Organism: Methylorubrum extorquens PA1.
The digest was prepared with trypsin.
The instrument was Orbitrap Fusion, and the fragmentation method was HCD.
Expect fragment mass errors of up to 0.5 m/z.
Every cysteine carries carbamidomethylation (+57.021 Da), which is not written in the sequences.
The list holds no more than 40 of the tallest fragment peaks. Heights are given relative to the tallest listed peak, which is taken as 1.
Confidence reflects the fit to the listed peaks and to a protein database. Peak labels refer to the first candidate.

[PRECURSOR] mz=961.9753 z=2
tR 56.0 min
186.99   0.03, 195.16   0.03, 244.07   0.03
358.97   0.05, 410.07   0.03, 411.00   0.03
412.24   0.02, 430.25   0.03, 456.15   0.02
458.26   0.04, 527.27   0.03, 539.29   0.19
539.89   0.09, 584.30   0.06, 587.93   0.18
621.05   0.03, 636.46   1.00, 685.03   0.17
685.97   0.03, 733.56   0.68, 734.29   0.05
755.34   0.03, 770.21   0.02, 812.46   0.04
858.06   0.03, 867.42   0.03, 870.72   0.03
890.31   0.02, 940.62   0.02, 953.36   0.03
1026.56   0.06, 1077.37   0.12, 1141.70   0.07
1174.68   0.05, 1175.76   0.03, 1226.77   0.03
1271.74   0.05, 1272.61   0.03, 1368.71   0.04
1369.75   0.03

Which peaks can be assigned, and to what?
186.99 = b2, 244.07 = b3, 358.97 = b4, 430.25 = a5, 458.26 = b5, 527.27 = a6, 539.29 = y10++, 584.30 = y5, 587.93 = y11++, 636.46 = y12++, 685.03 = y13++, 733.56 = y14++, 812.46 = y7, 1077.37 = y10, 1174.68 = y11, 1175.76 = y11 13C, 1271.74 = y12, 1272.61 = y12 13C, 1368.71 = y13, 1369.75 = y13 13C

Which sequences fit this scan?
DAGDVPPPPPPAPMPPSQR
Posterior probability: 0.99

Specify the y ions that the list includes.
y5, y7, y10, y11, y12, y13 and y14.

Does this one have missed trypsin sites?
Missed cleavages: none.

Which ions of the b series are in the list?
b2, b3, b4 and b5.

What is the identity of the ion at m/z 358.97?
That's b4 at m/z 358.97, in other words the first 4 residues (DAGD), charge 1+.